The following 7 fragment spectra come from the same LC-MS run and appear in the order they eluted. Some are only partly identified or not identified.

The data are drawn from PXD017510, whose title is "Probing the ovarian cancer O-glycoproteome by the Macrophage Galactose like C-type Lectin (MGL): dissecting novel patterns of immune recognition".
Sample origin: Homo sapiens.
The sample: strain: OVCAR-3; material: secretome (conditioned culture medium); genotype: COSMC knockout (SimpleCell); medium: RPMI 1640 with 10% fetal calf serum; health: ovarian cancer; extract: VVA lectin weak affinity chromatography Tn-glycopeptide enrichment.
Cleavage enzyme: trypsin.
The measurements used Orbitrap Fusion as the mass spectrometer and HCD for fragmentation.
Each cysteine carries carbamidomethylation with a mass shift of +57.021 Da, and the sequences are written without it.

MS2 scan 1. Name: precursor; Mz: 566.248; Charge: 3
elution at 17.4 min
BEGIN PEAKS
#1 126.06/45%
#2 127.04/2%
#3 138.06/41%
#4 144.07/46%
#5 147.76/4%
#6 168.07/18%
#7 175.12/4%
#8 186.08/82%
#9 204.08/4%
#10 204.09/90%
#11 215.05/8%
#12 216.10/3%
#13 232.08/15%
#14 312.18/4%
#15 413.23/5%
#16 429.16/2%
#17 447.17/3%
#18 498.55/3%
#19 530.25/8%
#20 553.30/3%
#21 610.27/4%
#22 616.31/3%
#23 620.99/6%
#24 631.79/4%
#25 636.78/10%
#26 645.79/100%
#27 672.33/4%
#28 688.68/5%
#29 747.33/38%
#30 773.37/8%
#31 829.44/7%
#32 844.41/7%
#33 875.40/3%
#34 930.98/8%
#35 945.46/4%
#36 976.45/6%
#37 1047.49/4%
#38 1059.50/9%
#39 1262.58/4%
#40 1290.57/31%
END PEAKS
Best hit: ACNTATCVTHR, carrying O-linked sugar of composition HexNAc2 (+406.159 Da) at an undetermined site
Conf.: strong, 90%
Observed mass: 1695.722 Da
Explained peaks:
175.12: y1
312.18: y2
413.23: y3
672.33: y5
773.37: y6
844.41: y7
945.46: y8
1059.50: y9
530.25: y9(2+)
610.27: y10(2+)
232.08: b2
447.17: b4
429.16: b4-H2O
204.08: a2
138.06: ox HexNAc fragment
144.07: ox HexNAc fragment
168.07: ox HexNAc-2H2O
186.08: ox HexNAc-H2O
204.09: ox HexNAc
498.55: Y1(3+)
645.79: Y0(2+)
747.33: Y1(2+)
1290.57: Y0
216.10: int. NT

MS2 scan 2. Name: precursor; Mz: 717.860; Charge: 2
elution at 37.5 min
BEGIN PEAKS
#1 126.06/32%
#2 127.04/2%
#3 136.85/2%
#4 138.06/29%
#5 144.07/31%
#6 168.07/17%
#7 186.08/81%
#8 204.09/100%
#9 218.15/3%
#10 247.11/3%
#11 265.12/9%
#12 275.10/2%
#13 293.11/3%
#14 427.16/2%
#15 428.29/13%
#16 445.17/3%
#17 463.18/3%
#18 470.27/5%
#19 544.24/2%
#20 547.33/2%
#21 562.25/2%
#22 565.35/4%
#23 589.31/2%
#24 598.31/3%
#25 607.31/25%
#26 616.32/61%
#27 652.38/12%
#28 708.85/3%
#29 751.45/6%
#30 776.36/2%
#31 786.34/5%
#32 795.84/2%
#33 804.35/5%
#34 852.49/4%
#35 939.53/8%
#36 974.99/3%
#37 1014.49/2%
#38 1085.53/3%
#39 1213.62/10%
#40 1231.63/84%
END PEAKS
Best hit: EYSTVSHPIAK and O-linked sugar of composition HexNAc1 (+203.079 Da), position not fixed by the fragments
Conf.: strong, 90%
Observed mass: 1433.705 Da
Explained peaks:
218.15: y2
428.29: y4
565.35: y5
652.38: y6
751.45: y7
852.49: y8
939.53: y9
470.27: y9(2+)
293.11: b2
804.35: b7
1014.49: b9
1085.53: b10
275.10: b2-H2O
463.18: b4-H2O
562.25: b5-H2O
786.34: b7-H2O
265.12: a2
776.36: a7
138.06: ox HexNAc fragment
144.07: ox HexNAc fragment
168.07: ox HexNAc-2H2O
186.08: ox HexNAc-H2O
204.09: ox HexNAc
616.32: Y0(2+)
1231.63: Y0

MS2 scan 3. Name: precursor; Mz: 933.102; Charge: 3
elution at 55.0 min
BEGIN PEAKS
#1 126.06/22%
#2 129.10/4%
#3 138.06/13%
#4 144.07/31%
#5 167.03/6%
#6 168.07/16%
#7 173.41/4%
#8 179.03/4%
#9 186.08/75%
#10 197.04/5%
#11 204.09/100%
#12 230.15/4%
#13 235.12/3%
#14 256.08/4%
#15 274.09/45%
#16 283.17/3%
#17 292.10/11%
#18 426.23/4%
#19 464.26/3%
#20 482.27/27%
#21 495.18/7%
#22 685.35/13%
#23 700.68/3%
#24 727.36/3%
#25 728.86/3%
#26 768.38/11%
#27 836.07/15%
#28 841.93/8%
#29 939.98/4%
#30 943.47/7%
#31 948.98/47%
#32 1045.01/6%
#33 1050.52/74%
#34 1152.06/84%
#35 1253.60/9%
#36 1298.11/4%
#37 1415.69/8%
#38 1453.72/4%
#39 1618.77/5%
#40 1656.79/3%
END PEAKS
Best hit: no peptide assigned
Observed mass: 2796.284 Da

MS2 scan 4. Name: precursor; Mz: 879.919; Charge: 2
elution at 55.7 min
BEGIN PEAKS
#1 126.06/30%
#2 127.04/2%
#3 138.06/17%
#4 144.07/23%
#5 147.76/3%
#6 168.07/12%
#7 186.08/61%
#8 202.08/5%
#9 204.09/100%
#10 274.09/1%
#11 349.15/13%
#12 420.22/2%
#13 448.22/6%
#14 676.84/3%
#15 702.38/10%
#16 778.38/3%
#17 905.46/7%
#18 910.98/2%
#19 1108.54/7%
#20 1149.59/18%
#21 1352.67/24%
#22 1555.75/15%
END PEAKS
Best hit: unassigned
Observed mass: 1757.823 Da

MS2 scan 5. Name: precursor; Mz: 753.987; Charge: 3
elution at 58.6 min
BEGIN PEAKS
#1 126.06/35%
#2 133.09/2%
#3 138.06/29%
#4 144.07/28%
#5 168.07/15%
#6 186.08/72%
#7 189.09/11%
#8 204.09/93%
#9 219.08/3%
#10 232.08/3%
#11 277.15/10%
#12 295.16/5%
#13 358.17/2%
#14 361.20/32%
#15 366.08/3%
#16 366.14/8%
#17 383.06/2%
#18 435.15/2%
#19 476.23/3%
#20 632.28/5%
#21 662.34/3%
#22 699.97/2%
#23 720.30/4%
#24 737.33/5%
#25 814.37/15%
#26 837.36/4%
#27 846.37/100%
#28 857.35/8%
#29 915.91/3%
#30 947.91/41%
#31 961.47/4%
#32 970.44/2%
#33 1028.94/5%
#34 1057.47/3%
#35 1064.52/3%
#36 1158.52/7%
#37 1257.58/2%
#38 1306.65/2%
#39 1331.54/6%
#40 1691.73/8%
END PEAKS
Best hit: AM(+15.99)SEVTSLHEDDWR with O-linked sugar of composition HexNAc2Hex1 (+568.212 Da); the site is not settled
Conf.: strong, 90%
Observed mass: 2258.939 Da
Explained peaks:
361.20: y2
476.23: y3
720.30: y5
857.35: y6
970.44: y7
1057.47: y8
1158.52: y9
1257.58: y10
737.33: y12(2+)
219.08: b2
435.15: b4
1331.54: b12
138.06: ox HexNAc fragment
144.07: ox HexNAc fragment
168.07: ox HexNAc-2H2O
186.08: ox HexNAc-H2O
204.09: ox HexNAc
366.14: ox HexHexNAc
632.28: Y1(3+)
846.37: Y0(2+)
947.91: Y1(2+)
1691.73: Y0

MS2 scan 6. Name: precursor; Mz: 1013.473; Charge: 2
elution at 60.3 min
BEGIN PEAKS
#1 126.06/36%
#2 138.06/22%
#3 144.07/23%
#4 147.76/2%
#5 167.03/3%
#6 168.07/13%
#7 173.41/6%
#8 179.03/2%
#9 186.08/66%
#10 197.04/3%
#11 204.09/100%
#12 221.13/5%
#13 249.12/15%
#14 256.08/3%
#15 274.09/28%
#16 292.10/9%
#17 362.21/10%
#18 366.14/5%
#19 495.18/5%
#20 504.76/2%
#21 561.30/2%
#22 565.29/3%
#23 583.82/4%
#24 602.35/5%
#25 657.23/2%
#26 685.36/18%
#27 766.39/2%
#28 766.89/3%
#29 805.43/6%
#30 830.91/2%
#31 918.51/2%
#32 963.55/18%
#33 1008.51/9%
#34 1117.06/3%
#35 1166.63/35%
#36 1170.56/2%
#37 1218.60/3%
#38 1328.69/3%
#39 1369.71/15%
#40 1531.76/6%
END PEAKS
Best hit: unknown
Observed mass: 2024.931 Da

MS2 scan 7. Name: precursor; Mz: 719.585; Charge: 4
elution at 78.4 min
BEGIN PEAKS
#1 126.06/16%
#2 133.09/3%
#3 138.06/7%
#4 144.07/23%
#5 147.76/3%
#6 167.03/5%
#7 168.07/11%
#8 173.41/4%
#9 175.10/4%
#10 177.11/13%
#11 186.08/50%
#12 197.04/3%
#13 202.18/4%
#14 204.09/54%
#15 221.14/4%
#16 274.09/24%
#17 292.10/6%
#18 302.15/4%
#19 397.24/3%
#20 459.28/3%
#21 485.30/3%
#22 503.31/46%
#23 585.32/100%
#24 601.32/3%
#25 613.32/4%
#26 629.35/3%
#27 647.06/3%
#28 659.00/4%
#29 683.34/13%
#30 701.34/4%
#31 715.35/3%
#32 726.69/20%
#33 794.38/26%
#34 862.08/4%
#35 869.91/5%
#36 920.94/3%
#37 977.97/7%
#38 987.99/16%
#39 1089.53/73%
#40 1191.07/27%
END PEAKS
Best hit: unassigned
Observed mass: 2874.311 Da